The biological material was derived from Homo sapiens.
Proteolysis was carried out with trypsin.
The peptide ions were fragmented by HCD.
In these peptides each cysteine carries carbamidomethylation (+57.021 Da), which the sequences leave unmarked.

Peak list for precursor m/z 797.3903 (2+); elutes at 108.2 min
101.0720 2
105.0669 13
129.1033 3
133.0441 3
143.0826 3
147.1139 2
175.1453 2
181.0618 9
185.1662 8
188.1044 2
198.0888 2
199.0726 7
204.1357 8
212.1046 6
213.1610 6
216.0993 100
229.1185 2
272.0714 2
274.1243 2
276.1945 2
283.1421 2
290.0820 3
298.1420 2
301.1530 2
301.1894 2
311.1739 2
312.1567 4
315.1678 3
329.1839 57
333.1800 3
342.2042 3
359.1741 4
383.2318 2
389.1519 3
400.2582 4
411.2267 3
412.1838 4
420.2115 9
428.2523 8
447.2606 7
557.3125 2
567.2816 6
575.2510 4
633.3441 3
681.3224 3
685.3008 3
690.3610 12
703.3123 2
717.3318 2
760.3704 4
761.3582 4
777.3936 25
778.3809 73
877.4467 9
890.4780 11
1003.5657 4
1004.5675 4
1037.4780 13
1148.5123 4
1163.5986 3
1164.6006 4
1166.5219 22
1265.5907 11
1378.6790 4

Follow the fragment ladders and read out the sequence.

Precursor record: m/z 797.3903 | charge 2+ | neutral mass 1592.766 Da.

Reading from the C-terminal end, the y series starts at water plus a proton (19.018):
y1 147.1139: +128.0961 = K
y2 204.1357: +57.0218 = G
y3 333.1800: +129.0443 = E
y4 420.2115: +87.0315 = S
y5 567.2816: +147.0701 = F
y6 681.3224: +114.0408 = N
y7 778.3809: +97.0585 = P
y8 877.4467: +99.0658 = V
y9 1037.4780: +160.0313 = C(+57.02)
y10 1166.5219: +129.0439 = E
y11 1265.5907: +99.0688 = V
y12 1378.6790: +113.0883 = L/I
End of the y ladder to MH+: 215.09 = perhaps N + T, or Q + S (order unknown)

b-ion series, N-terminus onward, starting at 1.007 (a proton):
b2 216.0993: +215.0920 = perhaps N + T, or Q + S (order unknown)
b3 329.1839: +113.0846 = L/I
b4 428.2523: +99.0684 = V
b6 717.3318: +289.0795 = perhaps C(+57.02) + E (order unknown)

Putting the steps together: <gap 215.0920>LVECVPNFSEGK. This is not a full sequence. I and L are not distinguished.

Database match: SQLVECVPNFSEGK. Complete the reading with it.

215.0920: SQ, 215.091 by calculation
Whole peptide: calculated 1592.750 Da, measured 1592.766.

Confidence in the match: 0.99
Fragment matches: 147.1139 -> y1; 204.1357 -> y2; 333.1800 -> y3; 420.2115 -> y4; 567.2816 -> y5; 681.3224 -> y6; 778.3809 -> y7; 877.4467 -> y8; 1037.4780 -> y9; 1166.5219 -> y10; 1265.5907 -> y11; 1378.6790 -> y12; 216.0993 -> b2; 329.1839 -> b3; 428.2523 -> b4; 717.3318 -> b6; 129.1033 -> y1-H2O; 315.1678 -> y3-H2O; 760.3704 -> y7-H2O; 761.3582 -> y7-NH3; 1148.5123 -> y10-H2O; 575.2510 -> y10-NH3 2+; 198.0888 -> b2-H2O; 199.0726 -> b2-NH3; 311.1739 -> b3-H2O; 312.1567 -> b3-NH3; 411.2267 -> b4-NH3; 188.1044 -> a2; 301.1894 -> a3; 400.2582 -> a4; 185.1662 -> int LV-CO; 212.1046 -> int PN; 213.1610 -> int LV; 229.1185 -> int VE; 272.0714 -> int EC-H2O; 290.0820 -> int EC; 342.2042 -> int LVE; 359.1741 -> int PNF; 389.1519 -> int VEC; 101.0720 -> imm Q; 133.0441 -> imm C(cam)